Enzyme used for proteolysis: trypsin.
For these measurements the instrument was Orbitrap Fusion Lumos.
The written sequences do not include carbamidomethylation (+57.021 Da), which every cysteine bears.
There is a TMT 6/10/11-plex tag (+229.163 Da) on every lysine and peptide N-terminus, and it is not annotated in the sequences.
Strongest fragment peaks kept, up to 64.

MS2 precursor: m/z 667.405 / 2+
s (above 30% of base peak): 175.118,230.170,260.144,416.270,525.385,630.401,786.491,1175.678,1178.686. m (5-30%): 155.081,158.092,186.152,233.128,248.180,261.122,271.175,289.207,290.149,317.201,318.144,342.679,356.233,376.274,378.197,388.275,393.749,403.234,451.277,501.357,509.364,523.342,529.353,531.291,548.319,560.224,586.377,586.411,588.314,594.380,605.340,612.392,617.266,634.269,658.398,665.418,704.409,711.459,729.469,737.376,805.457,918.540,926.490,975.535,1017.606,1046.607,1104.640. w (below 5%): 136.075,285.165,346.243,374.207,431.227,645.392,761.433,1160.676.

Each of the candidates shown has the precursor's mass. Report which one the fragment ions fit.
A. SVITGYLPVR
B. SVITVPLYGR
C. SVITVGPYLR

Candidate C: SVITVGPYLR.

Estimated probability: 0.99
Fragment matches:
136.075: immonium Y
155.081: internal-GP
158.092: y1-NH3+
175.118: y1+
230.170: whole tag
233.128: internal-PY-CO
261.122: internal-PY
271.175: y2-NH3+
289.207: a1+
317.201: b1+
318.144: internal-GPY
374.207: internal-PYL
388.275: a2+
403.234: y7++
416.270: b2+
431.227: internal-GPYL
501.357: a3+
529.353: b3+
531.291: y4-NH3+
548.319: y4+
588.314: y5-NH3+
605.340: y5+
612.392: b4-H2O+
630.401: b4+
658.398: parent-H2O++
704.409: y6+
711.459: b5-H2O+
729.469: b5+
786.491: b6+
805.457: y7+
918.540: y8+
1017.606: y9+
1046.607: b8+